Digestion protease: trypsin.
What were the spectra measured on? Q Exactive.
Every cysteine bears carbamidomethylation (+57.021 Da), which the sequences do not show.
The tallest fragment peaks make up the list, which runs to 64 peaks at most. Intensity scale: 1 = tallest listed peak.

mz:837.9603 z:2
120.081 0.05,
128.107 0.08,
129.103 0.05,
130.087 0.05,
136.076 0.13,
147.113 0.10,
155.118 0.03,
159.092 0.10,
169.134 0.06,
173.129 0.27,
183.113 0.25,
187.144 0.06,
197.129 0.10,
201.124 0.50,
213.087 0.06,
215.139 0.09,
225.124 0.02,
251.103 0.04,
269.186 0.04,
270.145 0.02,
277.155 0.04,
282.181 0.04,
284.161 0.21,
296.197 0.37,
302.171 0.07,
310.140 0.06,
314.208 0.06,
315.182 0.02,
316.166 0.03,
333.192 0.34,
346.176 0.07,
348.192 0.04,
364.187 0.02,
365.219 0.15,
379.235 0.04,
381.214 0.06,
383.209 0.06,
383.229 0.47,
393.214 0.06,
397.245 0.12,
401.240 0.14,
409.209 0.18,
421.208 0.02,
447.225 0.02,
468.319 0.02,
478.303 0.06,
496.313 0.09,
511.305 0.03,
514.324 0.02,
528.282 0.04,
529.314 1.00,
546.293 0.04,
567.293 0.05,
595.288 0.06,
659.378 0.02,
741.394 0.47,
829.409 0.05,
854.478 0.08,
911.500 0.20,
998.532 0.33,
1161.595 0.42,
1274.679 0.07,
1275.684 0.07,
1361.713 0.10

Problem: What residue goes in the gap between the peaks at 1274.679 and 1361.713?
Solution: The gap comes to 87.034. The residue that fits is serine (S), residue mass 87.032.

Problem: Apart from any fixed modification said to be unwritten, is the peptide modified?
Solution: None.

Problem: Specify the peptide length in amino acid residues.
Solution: A total of 15 residues.

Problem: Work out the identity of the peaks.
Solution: y(4)+ 529.314, b(2)+ 201.124, y(6)+ 741.394, b(4)-H2O+ 383.229, y(10)+ 1161.595, b(3)-H2O+ 296.197, y(2)+ 333.192, y(9)+ 998.532, a(2)+ 173.129, b(2)-H2O+ 183.113, internal-TLS-H2O 284.161, y(8)+ 911.500, internal-PDPV 409.209, b(4)+ 401.240, imm. Y 136.076, imm. W 159.092, y(12)+ 1361.713, y(1)+ 147.113, internal-PV 197.129, b(5)-H2O+ 496.313, internal-TL 215.139, y(7)+ 854.478, internal-TLS 302.171, y(11)+ 13C 1275.684, internal-SIY-H2O 346.176, y(11)+ 1274.679, b(3)+ 314.208, internal-PVW 383.209, internal-PDPVW 595.288, internal-PV-CO 169.134, internal-PDP 310.140, internal-TL-CO 187.144, internal-PD 213.087, y(1)-H2O+ 129.103, y(1)-NH3+ 130.087, internal-YS 251.103, internal-IY 277.155, y(2)-NH3+ 316.166, y(4)-H2O+ 511.305, internal-SIY 364.187, y(2)-H2O+ 315.182, b(6)-H2O+ 659.378, b(5)+ 514.324, internal-IYSG 421.208

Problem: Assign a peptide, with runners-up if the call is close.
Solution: VTLSIYSGLPDPVWK, probability 0.99

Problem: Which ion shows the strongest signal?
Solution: It is y(4)+ at m/z 529.314: the last 4 residues (PVWK), charge 1+.

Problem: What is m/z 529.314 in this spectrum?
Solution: m/z 529.314 is identified as y(4)+, representing the last 4 residues (PVWK), charge 1+.

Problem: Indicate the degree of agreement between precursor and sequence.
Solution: The mass error is +1.9 ppm, as the calculated m/z is 837.9587.

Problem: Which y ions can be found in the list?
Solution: y1, y2, y4, y6, y7, y8, y9, y10, y11 and y12.